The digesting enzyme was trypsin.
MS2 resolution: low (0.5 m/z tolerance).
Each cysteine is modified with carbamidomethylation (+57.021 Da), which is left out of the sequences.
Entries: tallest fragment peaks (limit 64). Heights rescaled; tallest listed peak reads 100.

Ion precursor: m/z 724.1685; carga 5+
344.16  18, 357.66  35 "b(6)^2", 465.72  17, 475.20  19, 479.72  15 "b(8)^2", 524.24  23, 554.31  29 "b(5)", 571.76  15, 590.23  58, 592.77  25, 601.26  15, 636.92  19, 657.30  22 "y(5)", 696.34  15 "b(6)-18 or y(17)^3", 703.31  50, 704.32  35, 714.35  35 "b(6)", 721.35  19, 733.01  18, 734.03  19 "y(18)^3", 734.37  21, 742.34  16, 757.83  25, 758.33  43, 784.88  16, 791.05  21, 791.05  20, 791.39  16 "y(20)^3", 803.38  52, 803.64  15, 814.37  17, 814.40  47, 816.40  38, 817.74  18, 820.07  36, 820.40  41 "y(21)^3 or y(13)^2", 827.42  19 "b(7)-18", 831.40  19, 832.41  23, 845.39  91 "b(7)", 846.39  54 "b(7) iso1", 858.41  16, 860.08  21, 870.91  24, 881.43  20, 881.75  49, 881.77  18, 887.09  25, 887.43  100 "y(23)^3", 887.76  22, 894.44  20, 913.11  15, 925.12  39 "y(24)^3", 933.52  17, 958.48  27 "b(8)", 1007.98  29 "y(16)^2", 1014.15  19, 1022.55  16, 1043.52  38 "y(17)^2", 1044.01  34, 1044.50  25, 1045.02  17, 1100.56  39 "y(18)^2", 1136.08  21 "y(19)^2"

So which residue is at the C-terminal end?
The residue is lysine (K).

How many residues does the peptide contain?
It contains 31 residues.

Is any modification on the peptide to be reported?
Modified: yes (oxidation on M28).

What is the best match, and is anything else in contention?
VQRAVCMISNSTAIAEVFARIDHKFDLM[Oxidation]YSK, probability 99%

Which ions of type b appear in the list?
b5, b6, b7 and b8.